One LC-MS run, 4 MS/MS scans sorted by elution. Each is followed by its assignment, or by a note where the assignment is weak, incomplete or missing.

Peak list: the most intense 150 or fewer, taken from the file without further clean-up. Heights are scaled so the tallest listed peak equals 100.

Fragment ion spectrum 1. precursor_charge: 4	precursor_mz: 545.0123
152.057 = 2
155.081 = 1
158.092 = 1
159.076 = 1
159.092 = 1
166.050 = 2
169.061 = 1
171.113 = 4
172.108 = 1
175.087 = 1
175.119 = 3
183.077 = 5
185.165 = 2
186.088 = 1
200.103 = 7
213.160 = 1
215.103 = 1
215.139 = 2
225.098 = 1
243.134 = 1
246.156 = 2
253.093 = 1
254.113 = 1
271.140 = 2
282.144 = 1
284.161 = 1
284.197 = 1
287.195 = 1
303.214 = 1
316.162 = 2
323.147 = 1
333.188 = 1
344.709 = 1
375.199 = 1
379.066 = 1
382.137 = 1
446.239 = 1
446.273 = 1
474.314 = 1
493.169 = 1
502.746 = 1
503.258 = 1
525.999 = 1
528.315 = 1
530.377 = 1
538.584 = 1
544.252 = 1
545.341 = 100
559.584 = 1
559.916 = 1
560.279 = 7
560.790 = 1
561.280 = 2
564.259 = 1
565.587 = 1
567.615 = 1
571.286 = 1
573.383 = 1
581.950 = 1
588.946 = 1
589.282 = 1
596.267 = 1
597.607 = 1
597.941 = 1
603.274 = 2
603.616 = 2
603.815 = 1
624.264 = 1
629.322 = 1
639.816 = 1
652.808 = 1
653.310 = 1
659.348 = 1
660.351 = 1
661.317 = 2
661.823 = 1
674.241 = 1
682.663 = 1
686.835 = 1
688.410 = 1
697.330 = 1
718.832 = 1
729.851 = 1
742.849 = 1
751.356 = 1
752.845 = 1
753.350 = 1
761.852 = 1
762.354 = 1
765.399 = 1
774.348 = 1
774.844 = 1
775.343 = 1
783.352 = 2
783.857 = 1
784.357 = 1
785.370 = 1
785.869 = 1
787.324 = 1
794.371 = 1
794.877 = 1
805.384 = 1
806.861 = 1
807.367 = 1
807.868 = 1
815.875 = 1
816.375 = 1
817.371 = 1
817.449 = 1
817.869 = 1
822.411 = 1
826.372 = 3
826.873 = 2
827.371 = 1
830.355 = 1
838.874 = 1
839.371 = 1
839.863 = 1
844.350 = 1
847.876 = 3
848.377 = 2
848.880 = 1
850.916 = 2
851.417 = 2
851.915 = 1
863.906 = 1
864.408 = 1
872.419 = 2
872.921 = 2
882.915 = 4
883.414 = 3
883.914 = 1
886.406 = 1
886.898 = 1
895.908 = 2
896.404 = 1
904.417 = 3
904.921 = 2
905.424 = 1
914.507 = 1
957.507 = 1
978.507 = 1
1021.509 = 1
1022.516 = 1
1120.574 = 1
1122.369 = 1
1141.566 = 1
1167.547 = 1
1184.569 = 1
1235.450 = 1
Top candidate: AQAVLEEDHYGM[Oxidation]EDVK[Carbamyl]KR (fairly high)
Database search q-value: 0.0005
Protein match: Lon protease homolog, mitochondrial (LONP1, P36776)
Protein positions: 483-500
Protein's organism: Homo sapiens
Precursor neutral mass: 2176.020 Da
Residues whose order the peaks leave open: A1-Q2, G11-M12
Identified fragments: {"200.10": "b2", "183.08": "b2-NH3", "175.12": "y1", "904.42": "y14^2", "847.88": "y13^2", "904.92": "y14^2 13C", "895.91": "y14-NH3^2", "872.92": "y14-CH4SO^2 13C", "603.27": "y14^3", "271.14": "b3", "848.38": "y13^2 13C", "872.42": "y14-CH4SO^2", "783.35": "y12^2", "661.32": "y10^2", "839.37": "b8-NH3", "896.40": "y14-NH3^2 13C", "816.38": "y13-CH4SO^2 13C", "905.42": "y14^2 13C2", "838.87": "y13-H2O^2", "573.38": "y4", "783.86": "y12^2 13C", "815.88": "y13-CH4SO^2", "158.09": "y1-NH3", "1021.51": "y8", "774.84": "y12-NH3^2", "751.36": "y12-CH4SO^2", "565.59": "y13^3", "303.21": "y2", "718.83": "y11^2", "172.11": "a2", "629.32": "y10-CH4SO^2", "957.51": "y8-CH4SO", "661.82": "y10^2 13C", "848.88": "y13^2 13C2", "688.41": "y5", "774.35": "y12-H2O^2", "474.31": "y3", "1167.55": "y9-NH3", "1120.57": "y9-CH4SO", "287.20": "y4^2", "1022.52": "y8 13C", "254.11": "b3-NH3", "382.14": "int. EDH", "784.36": "y12^2 13C2", "502.75": "y8-NH3^2", "653.31": "y10-NH3^2 13C", "284.20": "int. AVL", "817.45": "y6", "1184.57": "y9", "775.34": "y12-NH3^2 13C", "344.71": "y5^2", "652.81": "y10-NH3^2", "686.84": "y11-CH4SO^2"}

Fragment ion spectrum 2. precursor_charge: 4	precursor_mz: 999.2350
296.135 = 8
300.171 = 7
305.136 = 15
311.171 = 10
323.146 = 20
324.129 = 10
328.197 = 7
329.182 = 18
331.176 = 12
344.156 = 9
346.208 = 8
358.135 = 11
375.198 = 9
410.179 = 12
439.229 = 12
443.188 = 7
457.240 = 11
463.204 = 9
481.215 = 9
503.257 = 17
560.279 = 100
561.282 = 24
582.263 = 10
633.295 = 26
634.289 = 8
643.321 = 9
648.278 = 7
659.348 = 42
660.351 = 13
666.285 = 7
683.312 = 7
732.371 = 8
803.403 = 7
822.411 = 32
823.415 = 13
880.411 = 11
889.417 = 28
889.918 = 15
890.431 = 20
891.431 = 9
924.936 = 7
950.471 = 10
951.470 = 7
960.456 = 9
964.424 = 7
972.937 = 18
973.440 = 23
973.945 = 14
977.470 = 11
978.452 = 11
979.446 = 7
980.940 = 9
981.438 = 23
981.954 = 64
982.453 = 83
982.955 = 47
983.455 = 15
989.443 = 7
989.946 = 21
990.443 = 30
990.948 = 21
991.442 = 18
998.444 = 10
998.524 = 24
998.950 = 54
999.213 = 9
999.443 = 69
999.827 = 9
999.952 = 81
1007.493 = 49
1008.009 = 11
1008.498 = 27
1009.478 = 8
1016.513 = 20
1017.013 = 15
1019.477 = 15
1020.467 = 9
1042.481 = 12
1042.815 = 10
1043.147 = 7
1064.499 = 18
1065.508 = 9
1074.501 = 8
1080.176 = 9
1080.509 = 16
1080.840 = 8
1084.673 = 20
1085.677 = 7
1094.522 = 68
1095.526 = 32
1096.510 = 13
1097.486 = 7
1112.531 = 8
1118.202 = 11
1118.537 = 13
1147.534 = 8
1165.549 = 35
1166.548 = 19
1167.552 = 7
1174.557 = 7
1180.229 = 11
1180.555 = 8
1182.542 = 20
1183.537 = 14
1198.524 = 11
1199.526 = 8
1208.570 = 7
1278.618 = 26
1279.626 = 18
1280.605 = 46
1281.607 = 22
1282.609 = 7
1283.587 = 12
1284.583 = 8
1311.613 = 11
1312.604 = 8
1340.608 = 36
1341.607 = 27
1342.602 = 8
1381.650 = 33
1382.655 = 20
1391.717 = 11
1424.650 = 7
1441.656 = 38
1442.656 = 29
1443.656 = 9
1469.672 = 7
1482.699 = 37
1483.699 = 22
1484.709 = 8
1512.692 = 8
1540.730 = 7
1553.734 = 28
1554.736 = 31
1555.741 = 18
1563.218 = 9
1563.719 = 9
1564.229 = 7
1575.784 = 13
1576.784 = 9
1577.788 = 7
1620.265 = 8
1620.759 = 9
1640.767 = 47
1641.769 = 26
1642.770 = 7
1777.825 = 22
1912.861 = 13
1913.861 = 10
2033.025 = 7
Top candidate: NAHSATTW[Oxidation]SGQYVGGAEARINTQWLLTSGTTEANAWK (very low) / NAHSATTWSGQYVGGAEARINTQW[Oxidation]LLTSGTTEANAWK (very low)
Precursor neutral mass: 3992.911 Da
Identified fragments under the best match: {"1094.52": "b21^2", "1165.55": "y11", "323.15": "b3", "1166.55": "y11 13C", "1064.50": "y10", "305.14": "b3-H2O", "410.18": "b4", "977.47": "y9", "1391.72": "y13", "582.26": "b6", "1065.51": "y10 13C", "980.94": "b19^2", "481.22": "b5", "463.20": "b5-H2O", "1147.53": "y11-H2O", "666.29": "b7-NH3", "683.31": "b7", "1167.55": "y11 13C2"}

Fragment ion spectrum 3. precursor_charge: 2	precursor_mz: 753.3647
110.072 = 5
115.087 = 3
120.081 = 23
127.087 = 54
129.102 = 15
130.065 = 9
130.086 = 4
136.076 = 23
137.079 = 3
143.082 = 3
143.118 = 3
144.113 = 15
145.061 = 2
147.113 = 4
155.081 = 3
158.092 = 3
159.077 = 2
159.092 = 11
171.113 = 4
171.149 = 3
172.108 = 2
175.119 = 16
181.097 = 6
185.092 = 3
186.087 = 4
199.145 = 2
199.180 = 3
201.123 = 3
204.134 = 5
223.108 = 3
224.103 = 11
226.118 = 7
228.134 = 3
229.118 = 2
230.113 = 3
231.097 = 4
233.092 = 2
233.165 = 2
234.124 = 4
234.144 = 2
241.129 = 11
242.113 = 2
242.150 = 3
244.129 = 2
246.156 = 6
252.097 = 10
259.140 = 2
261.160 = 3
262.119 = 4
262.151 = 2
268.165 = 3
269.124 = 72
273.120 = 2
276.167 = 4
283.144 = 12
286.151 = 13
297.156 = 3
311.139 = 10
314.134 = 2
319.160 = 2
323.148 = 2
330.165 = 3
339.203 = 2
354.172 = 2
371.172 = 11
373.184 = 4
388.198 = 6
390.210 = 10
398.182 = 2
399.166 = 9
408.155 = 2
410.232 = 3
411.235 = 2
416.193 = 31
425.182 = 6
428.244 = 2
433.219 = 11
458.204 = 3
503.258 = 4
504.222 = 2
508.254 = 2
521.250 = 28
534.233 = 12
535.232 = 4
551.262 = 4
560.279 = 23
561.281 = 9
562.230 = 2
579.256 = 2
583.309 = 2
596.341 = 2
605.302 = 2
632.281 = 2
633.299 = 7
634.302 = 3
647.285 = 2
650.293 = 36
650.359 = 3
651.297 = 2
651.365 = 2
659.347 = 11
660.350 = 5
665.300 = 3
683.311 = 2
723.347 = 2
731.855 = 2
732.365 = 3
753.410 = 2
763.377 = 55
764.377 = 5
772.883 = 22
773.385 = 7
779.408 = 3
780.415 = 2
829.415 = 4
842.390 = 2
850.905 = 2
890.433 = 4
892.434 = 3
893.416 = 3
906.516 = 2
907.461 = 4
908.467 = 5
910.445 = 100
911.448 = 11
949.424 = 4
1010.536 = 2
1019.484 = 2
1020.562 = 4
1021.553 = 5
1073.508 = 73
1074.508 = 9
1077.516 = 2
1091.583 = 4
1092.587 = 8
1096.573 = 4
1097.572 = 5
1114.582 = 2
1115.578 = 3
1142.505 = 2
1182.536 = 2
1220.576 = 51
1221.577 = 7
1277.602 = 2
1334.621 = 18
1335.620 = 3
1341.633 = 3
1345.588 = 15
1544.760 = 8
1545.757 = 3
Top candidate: K[Carbamyl]NFYFLEMNTR (fairly high)
Protein match: Propionyl-CoA carboxylase alpha chain, mitochondrial (PCCA, P05165)
Protein positions: 343-353
Protein's organism: Homo sapiens
Precursor neutral mass: 1504.715 Da
Residues whose order the peaks leave open: none
Identified fragments: {"910.45": "y7", "1073.51": "y8", "269.12": "b2-NH3", "763.38": "y6", "1220.58": "y9", "650.29": "y5", "416.19": "b3-NH3", "521.25": "y4", "136.08": "imm. Y", "120.08": "imm. F", "1334.62": "y10", "175.12": "y1", "144.11": "a1", "286.15": "b2", "283.14": "int. FY-CO", "911.45": "y7 13C", "433.22": "b3", "390.21": "y3", "311.14": "int. FY", "1074.51": "y8 13C", "1221.58": "y9 13C", "425.18": "int. NFY", "764.38": "y6 13C", "373.18": "y3-NH3", "234.12": "int. NF-CO", "276.17": "y2", "262.12": "int. NF", "458.20": "int. FYF", "893.42": "y7-NH3", "137.08": "imm. Y 13C", "892.43": "y7-H2O", "1335.62": "y10 13C", "261.16": "int. FL", "158.09": "y1-NH3", "651.30": "y5 13C", "632.28": "y5-H2O", "233.17": "int. FL-CO", "579.26": "b4-NH3", "504.22": "y4-NH3", "259.14": "y2-NH3"}

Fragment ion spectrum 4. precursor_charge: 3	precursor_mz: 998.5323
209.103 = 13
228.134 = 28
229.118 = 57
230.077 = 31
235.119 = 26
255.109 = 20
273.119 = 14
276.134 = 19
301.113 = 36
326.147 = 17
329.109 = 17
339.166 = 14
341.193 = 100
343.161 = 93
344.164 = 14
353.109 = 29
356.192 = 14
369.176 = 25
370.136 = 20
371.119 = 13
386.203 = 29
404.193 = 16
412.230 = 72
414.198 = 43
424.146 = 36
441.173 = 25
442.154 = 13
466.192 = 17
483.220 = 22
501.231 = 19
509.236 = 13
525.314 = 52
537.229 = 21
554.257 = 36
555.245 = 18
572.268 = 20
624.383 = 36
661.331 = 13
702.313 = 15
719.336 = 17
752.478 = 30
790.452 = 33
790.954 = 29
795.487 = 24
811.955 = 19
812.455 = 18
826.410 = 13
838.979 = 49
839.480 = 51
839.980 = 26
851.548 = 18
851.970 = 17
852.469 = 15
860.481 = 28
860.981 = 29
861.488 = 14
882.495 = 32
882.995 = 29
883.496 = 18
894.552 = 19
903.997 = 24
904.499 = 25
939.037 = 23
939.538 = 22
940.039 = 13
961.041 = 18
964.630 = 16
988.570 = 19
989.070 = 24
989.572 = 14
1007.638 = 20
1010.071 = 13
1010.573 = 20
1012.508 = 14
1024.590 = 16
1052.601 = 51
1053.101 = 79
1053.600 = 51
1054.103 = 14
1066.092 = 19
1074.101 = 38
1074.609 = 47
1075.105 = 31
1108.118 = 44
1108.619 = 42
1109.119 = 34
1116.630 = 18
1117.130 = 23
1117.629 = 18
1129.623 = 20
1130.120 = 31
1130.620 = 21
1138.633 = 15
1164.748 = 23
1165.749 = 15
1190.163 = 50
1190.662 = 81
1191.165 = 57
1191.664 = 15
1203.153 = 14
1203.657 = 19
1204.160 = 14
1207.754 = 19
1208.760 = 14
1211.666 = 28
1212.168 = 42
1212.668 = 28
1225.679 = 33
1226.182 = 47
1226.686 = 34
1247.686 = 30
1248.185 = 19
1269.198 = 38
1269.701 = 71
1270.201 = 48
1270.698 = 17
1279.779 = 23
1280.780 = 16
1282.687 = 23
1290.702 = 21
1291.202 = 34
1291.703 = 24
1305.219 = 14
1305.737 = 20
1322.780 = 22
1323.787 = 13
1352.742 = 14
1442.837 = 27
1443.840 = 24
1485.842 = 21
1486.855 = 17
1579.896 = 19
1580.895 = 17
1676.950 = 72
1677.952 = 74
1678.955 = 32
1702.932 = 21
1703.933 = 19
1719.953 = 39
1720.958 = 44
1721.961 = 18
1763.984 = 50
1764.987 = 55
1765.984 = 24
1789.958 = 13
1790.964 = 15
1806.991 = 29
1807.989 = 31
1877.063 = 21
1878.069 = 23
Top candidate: no peptide assigned
Precursor neutral mass: 2992.575 Da

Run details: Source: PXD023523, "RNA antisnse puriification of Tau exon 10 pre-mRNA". The sample originates from Homo sapiens. Experimental condition: strain: SH-SY5Y; material: cells; genotype: stably expressing Tau minigene; treatment: GAPDH mRNA probe pull-down (control); extract: RNA antisense purification after UV crosslinking. Peptides were generated by digestion with trypsin. Mass spectrometer Q Exactive HF, fragmentation HCD.